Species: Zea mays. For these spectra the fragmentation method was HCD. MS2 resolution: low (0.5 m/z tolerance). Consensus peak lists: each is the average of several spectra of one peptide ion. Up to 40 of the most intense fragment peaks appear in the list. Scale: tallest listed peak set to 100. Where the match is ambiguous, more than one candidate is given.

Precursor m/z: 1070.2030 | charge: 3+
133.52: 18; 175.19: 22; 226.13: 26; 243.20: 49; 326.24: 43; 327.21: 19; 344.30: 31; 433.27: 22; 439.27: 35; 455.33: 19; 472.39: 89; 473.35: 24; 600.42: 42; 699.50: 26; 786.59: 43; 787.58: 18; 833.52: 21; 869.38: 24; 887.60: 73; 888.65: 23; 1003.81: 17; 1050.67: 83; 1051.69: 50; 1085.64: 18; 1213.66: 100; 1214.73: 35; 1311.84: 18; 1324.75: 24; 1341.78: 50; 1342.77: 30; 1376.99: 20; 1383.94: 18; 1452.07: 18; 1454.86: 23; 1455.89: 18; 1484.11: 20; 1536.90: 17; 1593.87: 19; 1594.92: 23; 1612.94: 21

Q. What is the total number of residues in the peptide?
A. 28 amino acid residues.

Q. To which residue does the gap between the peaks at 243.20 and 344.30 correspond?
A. The step is 101.10; threonine (T) has residue mass 101.05 and matches it.

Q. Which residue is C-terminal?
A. R, that is, arginine.

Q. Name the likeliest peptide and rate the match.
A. NQTLLQM(ox)EDIHASVSALQYYTSVQPSIR
Probability: 0.99
Close rivals: n/a

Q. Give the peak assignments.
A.
175.19: y1
226.13: b2-NH3
243.20: b2
326.24: b3-H2O
344.30: b3
439.27: b4-H2O
455.33: y4-NH3
472.39: y4
473.35: y4 13C
600.42: y5
699.50: y6
786.59: y7
787.58: y7 13C
833.52: b15-H2O++
887.60: y8
888.65: y8 13C
1050.67: y9
1051.69: y9 13C
1213.66: y10
1214.73: y10 13C
1324.75: y11-NH3
1341.78: y11
1342.77: y11 13C
1376.99: y24++
1454.86: y12
1455.89: y12 13C
1484.11: y26++
1594.92: y14-H2O
1612.94: y14

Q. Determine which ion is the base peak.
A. Peak at m/z 1213.66, assigned y10: the last 10 residues (YYTSVQPSIR), charge 1+.

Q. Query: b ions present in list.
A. b2 and b3.